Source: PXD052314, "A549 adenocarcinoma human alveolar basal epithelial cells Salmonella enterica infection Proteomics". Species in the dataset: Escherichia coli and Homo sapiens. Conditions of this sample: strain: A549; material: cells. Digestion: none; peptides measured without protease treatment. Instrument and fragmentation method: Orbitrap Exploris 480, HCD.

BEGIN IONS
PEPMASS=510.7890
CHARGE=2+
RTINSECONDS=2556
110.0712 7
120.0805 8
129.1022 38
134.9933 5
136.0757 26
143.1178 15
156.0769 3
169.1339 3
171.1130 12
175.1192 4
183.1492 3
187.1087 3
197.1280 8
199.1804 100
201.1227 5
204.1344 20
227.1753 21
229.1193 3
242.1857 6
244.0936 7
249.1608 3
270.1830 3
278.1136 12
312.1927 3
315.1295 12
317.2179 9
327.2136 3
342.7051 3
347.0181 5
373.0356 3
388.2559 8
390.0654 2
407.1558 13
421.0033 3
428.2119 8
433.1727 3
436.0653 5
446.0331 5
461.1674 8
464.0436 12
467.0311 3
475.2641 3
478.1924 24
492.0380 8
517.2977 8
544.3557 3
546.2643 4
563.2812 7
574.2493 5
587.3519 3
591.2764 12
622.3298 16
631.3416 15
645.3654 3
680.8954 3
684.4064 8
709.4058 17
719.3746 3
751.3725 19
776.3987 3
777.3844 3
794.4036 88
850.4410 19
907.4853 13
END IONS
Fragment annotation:
ion	m/z
y2 +KG	204.13
y3 +L	317.22
y4 +A	388.26
y5 +E	517.30
y6 +N	631.34
y7 +Y	794.40
y8 +I	907.49
b2 +LI	227.18
y2-NH3	187.11
y7-H2O	776.40
y7-NH3	777.38
a2	199.18
internal LK	242.19
internal NE	244.09
internal YN	278.11
internal NEA	315.13
internal YNE	407.16
internal NEAL	428.21
internal YNEA	478.19
imm. Y	136.08
Sequence: LIYNEALKG [confident, 99%]
Elemental formula: C47H77N11O14 | Calculated mass: 1019.5651 Da | Intensity explained: 56% | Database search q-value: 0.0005 | Taxon: Homo sapiens | Neutral mass: 1019.563 Da | Residues whose order the peaks leave open: K8-G9
Likely interfering peptide: AVVEFSRNV (2+), giving b2 171.11, b3 270.18, y4 475.26, y5 622.33, y6 751.37, y7 850.44